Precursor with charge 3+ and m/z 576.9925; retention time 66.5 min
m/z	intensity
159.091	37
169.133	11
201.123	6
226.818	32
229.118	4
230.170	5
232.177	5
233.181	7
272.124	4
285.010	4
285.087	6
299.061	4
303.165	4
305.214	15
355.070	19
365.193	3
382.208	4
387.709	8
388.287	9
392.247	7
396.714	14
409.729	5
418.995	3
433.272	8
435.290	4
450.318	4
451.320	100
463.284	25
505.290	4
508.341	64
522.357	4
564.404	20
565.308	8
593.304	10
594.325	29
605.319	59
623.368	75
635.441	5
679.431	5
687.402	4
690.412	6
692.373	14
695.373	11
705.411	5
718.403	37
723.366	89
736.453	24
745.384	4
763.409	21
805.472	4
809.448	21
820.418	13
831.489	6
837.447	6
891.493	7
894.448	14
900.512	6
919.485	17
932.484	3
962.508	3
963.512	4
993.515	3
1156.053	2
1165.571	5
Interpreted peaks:
  201.123 a2
  229.118 b2
  272.124 internal VGD
  305.214 intact tag
  365.193 internal NLH
  382.208 b7++
  451.320 y1
  564.404 y2
  565.308 a5
  593.304 b5
  679.431 y3
  692.373 b6
  736.453 y4
  763.409 b7
  894.448 b8
  993.515 b9
  1165.571 b11
Hits:
- LDNLHVAMVGDLK(tmtpro) - near certain, 99%
Calculated mass: 1727.9565 Da; Mass error: -0.5 ppm; Bonds covered: 9 of 12; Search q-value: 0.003; Neutral mass: 1727.956 Da

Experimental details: Proteolysis: trypsin. Measurements were performed with Orbitrap Fusion Lumos as the instrument.